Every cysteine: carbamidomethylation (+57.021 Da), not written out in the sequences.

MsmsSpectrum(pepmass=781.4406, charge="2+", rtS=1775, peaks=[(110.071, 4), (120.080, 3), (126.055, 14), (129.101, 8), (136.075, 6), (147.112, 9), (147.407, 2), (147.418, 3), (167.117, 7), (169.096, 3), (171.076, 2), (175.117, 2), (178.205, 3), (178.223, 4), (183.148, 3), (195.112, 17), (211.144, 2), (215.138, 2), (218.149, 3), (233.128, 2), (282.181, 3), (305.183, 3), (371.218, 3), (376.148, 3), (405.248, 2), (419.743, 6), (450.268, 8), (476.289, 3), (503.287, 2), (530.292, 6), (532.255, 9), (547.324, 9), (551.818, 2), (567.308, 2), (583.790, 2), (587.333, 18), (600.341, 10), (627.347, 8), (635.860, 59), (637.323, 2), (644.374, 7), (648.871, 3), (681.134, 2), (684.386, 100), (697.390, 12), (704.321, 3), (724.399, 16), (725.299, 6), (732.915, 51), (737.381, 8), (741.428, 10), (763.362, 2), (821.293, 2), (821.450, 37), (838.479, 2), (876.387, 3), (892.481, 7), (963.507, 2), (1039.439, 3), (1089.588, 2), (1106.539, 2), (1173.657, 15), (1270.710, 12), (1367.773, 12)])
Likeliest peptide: PPPPPLAAPPPPGASAK [99%]
PTMs: none
Formula: C74H116N18O19
Mass error: +0.1 ppm
Bonds covered: 12 of 16
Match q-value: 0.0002
Precursor neutral mass: 1560.867 Da
Termini: one end was not made by the enzyme
Fragment ions:
* 684.386 = y15++
* 635.860 = y14++
* 732.915 = y16++
* 821.450 = y9
* 587.333 = y13++
* 195.112 = b2
* 724.399 = y8
* 1173.657 = y13
* 1367.773 = y15
* 1270.710 = y14
* 741.428 = b8
* 547.324 = internal PPPLAA
* 147.112 = y1
* 627.347 = y7
* 450.268 = internal PPLAA
* 129.101 = y1-H2O
* 167.117 = a2
* 892.481 = y10
* 530.292 = y6
* 183.148 = internal PL-CO
* 476.289 = internal PPPLA
* 282.181 = internal PLA
* 169.096 = internal AP
* 218.149 = y2
* 305.183 = y3
* 211.144 = internal PL
* 838.479 = b9
* 405.248 = internal PPPL

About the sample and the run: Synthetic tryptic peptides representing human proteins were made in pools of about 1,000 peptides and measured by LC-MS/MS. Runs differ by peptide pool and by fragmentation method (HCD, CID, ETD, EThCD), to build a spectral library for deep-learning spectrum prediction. Precursors were fragmented using HCD; instrument: Orbitrap Fusion ETD. Material: synthetic peptides.